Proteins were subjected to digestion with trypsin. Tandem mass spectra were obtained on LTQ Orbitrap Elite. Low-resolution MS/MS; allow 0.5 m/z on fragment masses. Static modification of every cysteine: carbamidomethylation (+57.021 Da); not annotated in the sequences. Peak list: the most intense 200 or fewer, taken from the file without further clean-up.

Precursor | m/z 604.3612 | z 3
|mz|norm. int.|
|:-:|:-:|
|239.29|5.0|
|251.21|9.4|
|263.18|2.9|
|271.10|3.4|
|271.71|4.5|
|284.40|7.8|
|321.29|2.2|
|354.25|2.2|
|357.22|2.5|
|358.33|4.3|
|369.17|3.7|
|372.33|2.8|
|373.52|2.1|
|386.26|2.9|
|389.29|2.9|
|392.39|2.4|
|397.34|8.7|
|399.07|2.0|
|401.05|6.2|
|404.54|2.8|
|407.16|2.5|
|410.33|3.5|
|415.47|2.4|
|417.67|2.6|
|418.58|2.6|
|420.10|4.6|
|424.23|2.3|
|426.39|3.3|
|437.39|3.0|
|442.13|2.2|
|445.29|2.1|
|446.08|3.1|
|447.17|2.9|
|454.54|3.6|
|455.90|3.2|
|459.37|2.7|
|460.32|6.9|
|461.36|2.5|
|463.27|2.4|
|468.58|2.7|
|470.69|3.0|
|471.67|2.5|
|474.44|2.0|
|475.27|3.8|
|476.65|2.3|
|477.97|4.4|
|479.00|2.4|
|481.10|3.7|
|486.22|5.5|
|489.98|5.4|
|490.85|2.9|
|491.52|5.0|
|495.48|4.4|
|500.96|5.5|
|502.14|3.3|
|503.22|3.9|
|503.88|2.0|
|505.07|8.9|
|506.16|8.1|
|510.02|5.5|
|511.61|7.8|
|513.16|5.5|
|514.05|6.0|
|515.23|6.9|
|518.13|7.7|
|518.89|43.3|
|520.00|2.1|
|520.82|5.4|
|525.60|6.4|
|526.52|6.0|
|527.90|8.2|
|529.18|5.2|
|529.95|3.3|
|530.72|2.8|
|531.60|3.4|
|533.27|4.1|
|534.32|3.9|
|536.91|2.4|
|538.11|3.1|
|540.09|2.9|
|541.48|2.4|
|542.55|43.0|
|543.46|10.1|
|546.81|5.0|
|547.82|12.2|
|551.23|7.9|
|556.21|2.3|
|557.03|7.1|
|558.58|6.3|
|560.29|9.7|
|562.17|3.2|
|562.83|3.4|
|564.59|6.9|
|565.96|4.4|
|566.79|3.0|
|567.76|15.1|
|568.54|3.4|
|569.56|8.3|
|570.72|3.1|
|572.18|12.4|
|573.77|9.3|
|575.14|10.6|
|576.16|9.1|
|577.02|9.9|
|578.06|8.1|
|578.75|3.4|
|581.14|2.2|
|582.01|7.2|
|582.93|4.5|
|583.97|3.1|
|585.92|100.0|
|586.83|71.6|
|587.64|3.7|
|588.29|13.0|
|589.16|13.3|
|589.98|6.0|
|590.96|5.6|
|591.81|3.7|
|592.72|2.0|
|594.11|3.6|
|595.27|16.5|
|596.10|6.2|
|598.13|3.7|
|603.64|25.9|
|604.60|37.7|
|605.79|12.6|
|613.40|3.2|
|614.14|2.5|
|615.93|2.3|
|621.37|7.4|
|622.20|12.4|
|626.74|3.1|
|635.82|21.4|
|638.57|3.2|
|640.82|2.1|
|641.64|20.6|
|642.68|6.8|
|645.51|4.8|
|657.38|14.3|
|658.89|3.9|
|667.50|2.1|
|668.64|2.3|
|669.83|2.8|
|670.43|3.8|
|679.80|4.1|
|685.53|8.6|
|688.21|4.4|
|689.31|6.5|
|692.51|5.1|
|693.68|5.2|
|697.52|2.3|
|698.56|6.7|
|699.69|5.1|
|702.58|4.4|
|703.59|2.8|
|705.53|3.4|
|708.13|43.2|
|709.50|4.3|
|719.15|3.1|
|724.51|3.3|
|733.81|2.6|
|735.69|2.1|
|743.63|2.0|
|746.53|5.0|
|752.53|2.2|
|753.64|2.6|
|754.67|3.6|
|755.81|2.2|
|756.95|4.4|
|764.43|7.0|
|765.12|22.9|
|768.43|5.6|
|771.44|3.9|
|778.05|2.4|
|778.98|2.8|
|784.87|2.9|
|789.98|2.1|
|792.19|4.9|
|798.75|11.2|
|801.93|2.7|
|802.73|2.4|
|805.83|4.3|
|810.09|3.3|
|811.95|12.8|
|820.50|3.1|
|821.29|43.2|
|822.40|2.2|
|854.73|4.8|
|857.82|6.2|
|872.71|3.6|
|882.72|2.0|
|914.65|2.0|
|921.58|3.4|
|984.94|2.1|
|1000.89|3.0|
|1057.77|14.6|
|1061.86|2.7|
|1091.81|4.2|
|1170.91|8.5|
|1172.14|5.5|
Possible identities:
* GILITASDTKGIVPAVQK	99%
Mods: none; Chemical formula: C81H143N21O25; Calculated monoisotopic mass: 1810.0564 Da; Order not shown by the fragments: G1-I2, S7-T9, K10-G11, P14-K18
Fragment ions: b3 at 284.40; b4 at 397.34; y5 at 542.55; y5 13C at 543.46; b6 at 569.56; b6 13C at 570.72; b12-H2O^2 at 577.02; y12^2 at 622.20; b13^2 at 635.82; y6 at 641.64; y6 13C at 642.68; y13^2 at 657.38; y14^2 at 708.13; y16^2 at 821.29; b9 at 872.71; b11 at 1057.77; b12 at 1170.91